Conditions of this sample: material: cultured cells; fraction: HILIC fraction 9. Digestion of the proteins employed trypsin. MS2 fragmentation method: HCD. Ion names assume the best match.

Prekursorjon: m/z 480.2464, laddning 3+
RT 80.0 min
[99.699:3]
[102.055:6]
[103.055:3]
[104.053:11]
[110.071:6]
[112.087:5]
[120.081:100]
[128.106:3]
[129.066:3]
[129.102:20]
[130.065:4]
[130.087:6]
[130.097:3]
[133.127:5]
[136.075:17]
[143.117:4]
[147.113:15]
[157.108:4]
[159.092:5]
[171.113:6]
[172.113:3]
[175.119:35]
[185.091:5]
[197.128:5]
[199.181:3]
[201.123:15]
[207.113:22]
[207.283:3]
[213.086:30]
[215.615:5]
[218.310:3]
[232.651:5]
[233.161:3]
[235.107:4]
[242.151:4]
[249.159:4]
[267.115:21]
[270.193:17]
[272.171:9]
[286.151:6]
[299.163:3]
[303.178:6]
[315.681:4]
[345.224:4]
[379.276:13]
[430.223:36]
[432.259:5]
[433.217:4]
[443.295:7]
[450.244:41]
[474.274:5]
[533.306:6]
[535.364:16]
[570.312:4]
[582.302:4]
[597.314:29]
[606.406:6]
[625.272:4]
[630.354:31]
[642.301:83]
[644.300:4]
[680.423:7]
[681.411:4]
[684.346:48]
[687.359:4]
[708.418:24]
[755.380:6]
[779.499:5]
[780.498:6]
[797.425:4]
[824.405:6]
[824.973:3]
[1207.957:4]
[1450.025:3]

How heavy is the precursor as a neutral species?
With 1.00728 as the proton mass, (m/z − 1.00728) × 3 = 1437.717 Da.

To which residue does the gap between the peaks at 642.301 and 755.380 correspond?
Difference 113.079, in line with leucine or isoleucine (L/I) (residue mass 113.084).

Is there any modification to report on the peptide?
Yes (carbamidomethylation on C3).

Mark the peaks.
175.12: y1+ | 303.18: y2+ | 450.24: y3+ | 597.31: y4+ | 299.16: y4++ | 684.35: y5+ | 797.43: y6+ | 270.19: b2+ | 430.22: b3+ | 215.62: b3++ | 642.30: b5+ | 755.38: b6+ | 157.11: y1-H2O+ | 286.15: y2-NH3+ | 433.22: y3-NH3+ | 625.27: b5-NH3+ | 824.41: b7-H2O+ | 185.09: internal PD-CO | 201.12: internal IS | 207.11: internal SF-CO | 213.09: internal PD | 235.11: internal SF | 112.09: immonium R-NH3 | 120.08: immonium F

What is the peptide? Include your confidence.
RLC[+57.0215]PDISFFQR
Certainty: 0.99